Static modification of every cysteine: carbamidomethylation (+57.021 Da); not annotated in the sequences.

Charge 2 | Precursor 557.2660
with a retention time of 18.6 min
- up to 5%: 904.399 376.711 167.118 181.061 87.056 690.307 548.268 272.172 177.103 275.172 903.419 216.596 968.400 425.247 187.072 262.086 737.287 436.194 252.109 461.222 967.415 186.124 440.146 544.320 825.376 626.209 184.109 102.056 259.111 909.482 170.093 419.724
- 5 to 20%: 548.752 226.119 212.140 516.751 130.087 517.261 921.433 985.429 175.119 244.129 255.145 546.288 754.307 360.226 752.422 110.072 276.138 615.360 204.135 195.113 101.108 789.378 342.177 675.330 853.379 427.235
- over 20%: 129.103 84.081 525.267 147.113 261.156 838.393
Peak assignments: 84.081 immonium K-NH3, 87.056 immonium N, 101.108 a1, 102.056 immonium E, 129.103 y1-H2O, 130.087 y1-NH3, 147.113 y1, 212.140 b2-CH4SO, 244.129 y2-NH3, 259.111 b2-NH3, 261.156 y2, 276.138 b2, 360.226 y3, 440.146 M[+15.9949]YE internal, 525.267 prec-CH4SO++, 546.288 y5, 548.752 prec-NH3++, 675.330 y6, 690.307 b6-CH4SO, 737.287 b6-NH3, 754.307 b6, 789.378 b7-CH4SO, 825.376 a7, 838.393 y7, 853.379 b7, 903.419 b8-CH4SO, 921.433 y8-CH4SO, 967.415 b8, 968.400 y8-NH3, 985.429 y8
Peptide: KM[+15.9949]YEGEVNK, probability 0.99
Chemical formula: C47H76N12O17S
Theoretical neutral mass: 1112.5172 Da
Precursor mass error: +0.2 ppm
Backbone bonds with an ion: 7 of 8
Source protein: Uncharacterized protein (Esi_0000_0020, D8LAT7)
Location: 68-76
Neutral mass: 1112.517 Da

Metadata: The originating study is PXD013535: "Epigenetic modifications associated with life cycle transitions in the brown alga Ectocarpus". Sample: Ectocarpus siliculosus. The sample: strain: Ec32; material: histones from isolated nuclei; extract: acid-extracted histones, SDS-PAGE gel band, protease digest. The digestion used trypsin. Instrument: Q Exactive HF-X (fragmentation by HCD).